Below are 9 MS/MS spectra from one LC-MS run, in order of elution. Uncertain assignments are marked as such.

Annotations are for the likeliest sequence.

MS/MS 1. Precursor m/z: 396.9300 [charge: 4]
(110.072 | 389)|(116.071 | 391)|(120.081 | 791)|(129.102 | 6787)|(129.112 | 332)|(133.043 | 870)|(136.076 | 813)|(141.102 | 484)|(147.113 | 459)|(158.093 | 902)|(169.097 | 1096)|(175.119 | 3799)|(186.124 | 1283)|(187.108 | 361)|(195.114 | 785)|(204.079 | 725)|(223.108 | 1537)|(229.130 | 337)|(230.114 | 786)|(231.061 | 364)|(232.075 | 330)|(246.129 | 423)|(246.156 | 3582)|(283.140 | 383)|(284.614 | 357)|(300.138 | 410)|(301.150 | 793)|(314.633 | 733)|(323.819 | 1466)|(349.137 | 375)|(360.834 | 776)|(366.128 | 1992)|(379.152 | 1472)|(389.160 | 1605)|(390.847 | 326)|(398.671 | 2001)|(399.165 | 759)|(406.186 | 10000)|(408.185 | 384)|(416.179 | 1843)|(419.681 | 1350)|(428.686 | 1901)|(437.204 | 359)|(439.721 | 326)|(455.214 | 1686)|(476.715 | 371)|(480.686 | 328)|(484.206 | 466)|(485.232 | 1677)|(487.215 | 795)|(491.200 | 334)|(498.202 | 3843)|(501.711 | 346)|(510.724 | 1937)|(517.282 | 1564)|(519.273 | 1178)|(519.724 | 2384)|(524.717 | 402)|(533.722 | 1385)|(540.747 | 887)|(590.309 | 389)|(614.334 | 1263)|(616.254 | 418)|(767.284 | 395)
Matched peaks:
175.119,y1+ +R
246.156,y2+ +A
406.186,y3+ +C[Carbamidomethyl]
519.273,y4+ +L
590.309,y5+ +A
379.152,y6++ +E[Cation:Ca]
428.686,y7++ +V
485.232,y8++ +L
186.124,b2+ +GK
301.150,b3+ +D
416.179,b4+ +D
487.215,b5+ +A
616.254,b6+ +E
498.202,b9++ +LVE[Cation:Ca]
533.722,b10++ +A
158.093,y1-NH3+
229.130,y2-NH3+
389.160,y3-NH3+
419.681,y7-H2O++
476.715,y8-NH3++
540.747,y9-H2O++
169.097,b2-NH3+
283.140,b3-H2O+
524.717,b10-H2O++
204.079,int. C[Carbamidomethyl]A-CO
231.061,int. DD
232.075,int. C[Carbamidomethyl]A
129.112,imm R
133.043,imm C(cam)
Assignment: GKDDAELVEALC[Carbamidomethyl]AR with a calcium ion in place of two protons (+37.947 Da); the site is not settled [0.90]

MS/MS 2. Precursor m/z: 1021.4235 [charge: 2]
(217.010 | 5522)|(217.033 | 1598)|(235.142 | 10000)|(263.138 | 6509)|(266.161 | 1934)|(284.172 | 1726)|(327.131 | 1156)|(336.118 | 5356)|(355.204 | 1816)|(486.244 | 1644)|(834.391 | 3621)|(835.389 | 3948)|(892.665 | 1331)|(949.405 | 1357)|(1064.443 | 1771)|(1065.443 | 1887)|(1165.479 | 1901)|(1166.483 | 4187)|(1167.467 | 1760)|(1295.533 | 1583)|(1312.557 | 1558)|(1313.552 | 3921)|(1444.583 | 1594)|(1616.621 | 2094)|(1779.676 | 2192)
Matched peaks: -
Assignment: no reliable match

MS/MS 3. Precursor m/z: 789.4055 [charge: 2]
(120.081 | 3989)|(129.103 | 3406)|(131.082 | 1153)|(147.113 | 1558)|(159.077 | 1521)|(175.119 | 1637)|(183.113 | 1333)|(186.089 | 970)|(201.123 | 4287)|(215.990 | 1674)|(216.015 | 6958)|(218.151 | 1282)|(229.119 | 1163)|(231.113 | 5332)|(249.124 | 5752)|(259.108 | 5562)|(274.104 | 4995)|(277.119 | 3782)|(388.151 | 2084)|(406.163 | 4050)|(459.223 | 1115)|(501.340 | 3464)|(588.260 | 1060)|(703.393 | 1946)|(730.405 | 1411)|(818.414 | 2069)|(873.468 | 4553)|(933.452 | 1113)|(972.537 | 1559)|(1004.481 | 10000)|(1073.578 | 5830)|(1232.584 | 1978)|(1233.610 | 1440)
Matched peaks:
147.113,y1+ +K
218.151,y2+ +A
501.340,y5+ +GII
730.405,y7+ +ND
873.468,y8+ +E[Methyl]
972.537,y9+ +V
1073.578,y10+ +T
277.119,b2+ +EF
406.163,b3+ +E
129.103,y1-H2O+
201.123,y2-NH3+
259.108,b2-H2O+
388.151,b3-H2O+
588.260,b5-H2O+
249.124,a2+
229.119,int. EV
120.081,imm F
Assignment: EFEVTVE[Methyl]NDGIIAK [0.85]

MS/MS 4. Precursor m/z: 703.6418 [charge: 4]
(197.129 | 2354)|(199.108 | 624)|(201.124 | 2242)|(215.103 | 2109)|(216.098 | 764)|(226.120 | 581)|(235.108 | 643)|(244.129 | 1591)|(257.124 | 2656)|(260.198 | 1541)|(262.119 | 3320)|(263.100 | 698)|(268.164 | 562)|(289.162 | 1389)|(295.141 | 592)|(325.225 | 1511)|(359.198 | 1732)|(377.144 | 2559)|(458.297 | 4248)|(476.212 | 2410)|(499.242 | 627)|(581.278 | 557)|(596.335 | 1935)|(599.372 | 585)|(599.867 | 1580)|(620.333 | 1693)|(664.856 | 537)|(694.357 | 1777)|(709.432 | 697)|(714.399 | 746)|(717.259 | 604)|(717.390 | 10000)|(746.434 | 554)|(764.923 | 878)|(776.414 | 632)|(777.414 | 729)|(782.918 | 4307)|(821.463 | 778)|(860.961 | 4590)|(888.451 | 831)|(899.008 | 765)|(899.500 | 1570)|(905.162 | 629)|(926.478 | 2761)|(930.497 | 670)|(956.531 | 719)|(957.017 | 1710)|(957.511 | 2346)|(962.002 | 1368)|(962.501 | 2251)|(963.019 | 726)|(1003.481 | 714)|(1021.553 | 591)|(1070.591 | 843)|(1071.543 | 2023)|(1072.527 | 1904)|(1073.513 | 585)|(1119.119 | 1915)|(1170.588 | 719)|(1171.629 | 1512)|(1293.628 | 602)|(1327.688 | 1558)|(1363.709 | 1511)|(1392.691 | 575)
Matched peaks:
260.198,y2+ +IK
458.297,y4+ +PT
599.372,y11++
714.399,y13++ +N[Deamidated]D
764.923,y14++ +T
821.463,y15++ +I
957.017,y18++ +DGV
1070.591,y20++ +VK
1119.119,y21++ +P
746.434,y21+++
215.103,b2+ +VD
476.212,b4+ +FN
899.500,b8+
1071.543,b10+ +DG
226.120,int. TAA-H2O
244.129,int. TAA
325.225,int. PVK
377.144,int. DFN
957.511,y18++ isotope
Assignment: VDFNVPVKDGVITN[Deamidated]DNRITAALPTIK [0.55]; else VDFNVPVKDGVITNDN[Deamidated]RITAALPTIK [0.30]

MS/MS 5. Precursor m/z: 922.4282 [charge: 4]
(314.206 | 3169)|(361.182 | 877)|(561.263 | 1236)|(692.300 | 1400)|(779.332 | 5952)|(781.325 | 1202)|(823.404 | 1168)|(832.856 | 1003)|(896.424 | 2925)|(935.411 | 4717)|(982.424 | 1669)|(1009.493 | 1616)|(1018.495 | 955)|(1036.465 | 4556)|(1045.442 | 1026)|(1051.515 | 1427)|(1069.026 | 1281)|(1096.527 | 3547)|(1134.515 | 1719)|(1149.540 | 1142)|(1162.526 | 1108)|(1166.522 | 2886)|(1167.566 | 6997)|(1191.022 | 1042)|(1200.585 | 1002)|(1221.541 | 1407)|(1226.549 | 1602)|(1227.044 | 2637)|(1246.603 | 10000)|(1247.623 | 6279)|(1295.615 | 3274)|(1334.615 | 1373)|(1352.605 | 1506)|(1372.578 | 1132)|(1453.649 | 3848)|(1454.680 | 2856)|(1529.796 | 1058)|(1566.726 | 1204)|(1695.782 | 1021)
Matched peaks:
361.182,y3+ +ADR
561.263,y5+ +AE
692.300,y6+ +M
779.332,y7+ +S
935.411,y9+ +GV
1036.465,y10+ +T
1149.540,y11+ +L
1246.603,y12+ +P
314.206,int. LVT
Assignment: NEDGYENNKTPDEQTNLLVTYPLTGVSMAEADR at M+2 [0.30]; else NEDGYENNKTPDEQTN[Deamidated]LLVTYPLTGVSMAEADR at M+1 [0.15]; else NEDGYEN[Deamidated]NKTPDEQTNLLVTYPLTGVSMAEADR at M+1 [0.15]; else NEDGYENN[Deamidated]KTPDEQTNLLVTYPLTGVSMAEADR at M+1 [0.15]

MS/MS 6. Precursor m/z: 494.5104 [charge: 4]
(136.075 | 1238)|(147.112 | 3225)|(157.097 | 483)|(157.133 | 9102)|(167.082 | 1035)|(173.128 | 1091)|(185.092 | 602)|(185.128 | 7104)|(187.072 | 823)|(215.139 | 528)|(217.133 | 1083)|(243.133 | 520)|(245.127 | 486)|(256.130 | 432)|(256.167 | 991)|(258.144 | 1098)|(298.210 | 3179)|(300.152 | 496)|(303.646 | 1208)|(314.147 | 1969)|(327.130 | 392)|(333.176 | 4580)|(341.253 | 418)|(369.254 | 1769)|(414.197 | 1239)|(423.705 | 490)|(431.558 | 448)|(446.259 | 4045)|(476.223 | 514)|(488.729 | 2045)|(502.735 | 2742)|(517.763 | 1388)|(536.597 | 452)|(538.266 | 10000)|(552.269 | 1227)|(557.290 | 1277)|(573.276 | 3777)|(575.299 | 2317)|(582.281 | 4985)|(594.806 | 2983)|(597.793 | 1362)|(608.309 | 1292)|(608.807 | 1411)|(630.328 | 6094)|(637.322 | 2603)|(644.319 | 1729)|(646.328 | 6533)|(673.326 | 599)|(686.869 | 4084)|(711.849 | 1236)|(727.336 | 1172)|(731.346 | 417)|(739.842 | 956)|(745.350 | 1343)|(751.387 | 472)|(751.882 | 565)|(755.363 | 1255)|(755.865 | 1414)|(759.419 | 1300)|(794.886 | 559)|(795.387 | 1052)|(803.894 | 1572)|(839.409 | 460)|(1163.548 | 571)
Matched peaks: -
Assignment: no peptide assigned

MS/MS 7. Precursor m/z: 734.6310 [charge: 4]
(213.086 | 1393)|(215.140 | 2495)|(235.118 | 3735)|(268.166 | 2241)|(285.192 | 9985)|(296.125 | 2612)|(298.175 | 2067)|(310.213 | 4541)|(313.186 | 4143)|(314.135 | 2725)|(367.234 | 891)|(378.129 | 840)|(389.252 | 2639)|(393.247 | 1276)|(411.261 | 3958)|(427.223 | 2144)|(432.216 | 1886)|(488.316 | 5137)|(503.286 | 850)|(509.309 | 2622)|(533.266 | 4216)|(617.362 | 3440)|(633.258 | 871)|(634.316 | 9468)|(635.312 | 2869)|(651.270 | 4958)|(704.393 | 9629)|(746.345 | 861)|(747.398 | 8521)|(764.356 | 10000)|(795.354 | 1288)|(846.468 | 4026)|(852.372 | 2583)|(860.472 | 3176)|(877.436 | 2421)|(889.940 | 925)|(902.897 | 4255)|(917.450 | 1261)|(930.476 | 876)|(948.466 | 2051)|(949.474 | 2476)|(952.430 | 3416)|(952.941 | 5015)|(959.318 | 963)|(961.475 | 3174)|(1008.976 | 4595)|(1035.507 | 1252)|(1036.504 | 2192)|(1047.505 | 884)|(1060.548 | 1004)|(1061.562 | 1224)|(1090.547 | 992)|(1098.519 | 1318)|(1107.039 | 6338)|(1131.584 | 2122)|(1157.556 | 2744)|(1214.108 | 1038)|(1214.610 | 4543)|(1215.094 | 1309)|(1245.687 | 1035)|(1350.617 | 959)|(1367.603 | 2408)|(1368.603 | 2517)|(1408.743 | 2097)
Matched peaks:
432.216,y3+ +QER
533.266,y4+ +T
634.316,y5+ +T
747.398,y6+ +L
846.468,y7+ +V
1090.547,y9+ +ED
795.354,y13++
852.372,y14++ +N
902.897,y15++ +T
952.430,y16++ +V
1008.976,y17++ +I
1107.039,y19++ +PV
1157.556,y20++ +T
1214.108,y21++ +I
313.186,b4+
509.309,b6+ +PV
1098.519,y19-NH3++
285.192,a4+
268.166,int. GLP
298.175,int. TPV
310.213,int. LPV
367.234,int. GLPV
411.261,int. PVIT
Assignment: AAGLPVITPVIVTNSDQFEDVLTTQER + a sodium ion in place of a proton (+21.982 Da) (site open) [0.90]

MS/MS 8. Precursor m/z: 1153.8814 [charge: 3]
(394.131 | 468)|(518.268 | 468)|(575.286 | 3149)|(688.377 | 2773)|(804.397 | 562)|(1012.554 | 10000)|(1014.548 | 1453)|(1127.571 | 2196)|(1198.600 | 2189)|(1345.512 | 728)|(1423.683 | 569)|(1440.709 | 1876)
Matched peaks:
518.268,y4+
575.286,y5+ +G
688.377,y6+ +L
1012.554,y9+ +PNI
1127.571,y10+ +D
1198.600,y11+ +A
1440.709,y13+ +NQ
1345.512,b12+
1423.683,y13-NH3+
804.397,y15-NH3++
Assignment: MSGYNNNAQYMAYLVNAINQADPNILGTNQR at M+1 [0.85]

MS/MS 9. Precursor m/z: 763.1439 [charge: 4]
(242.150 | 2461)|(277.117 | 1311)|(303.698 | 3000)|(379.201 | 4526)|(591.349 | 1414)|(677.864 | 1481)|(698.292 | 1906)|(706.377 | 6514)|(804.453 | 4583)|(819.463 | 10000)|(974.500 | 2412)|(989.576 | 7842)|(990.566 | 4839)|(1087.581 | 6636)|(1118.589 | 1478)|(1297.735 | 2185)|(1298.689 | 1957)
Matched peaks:
379.201,y3+ +TMK
591.349,y5+ +LV
706.377,y6+ +D
819.463,y7+ +I
989.576,y9+ +GI
242.150,b2+ +LQ
974.500,b9+
1087.581,b10+ +L
1297.735,b12+ +PI
277.117,int. FE
Assignment: LQAN[Deamidated]AHPIQLPIGAEDDFEGIIDLVTMK [0.50]; else LQANAHPIQ[Deamidated]LPIGAEDDFEGIIDLVTMK [0.30]

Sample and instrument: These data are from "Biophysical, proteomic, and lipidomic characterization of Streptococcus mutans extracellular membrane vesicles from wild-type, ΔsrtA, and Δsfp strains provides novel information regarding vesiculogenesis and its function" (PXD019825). Source organism: Streptococcus mutans serotype C. Experimental condition: material: cytoplasmic membrane; medium: Terleckyj defined medium; genotype: srtA deletion. Proteins were subjected to digestion with trypsin. Note that the instrument was Q Exactive HF.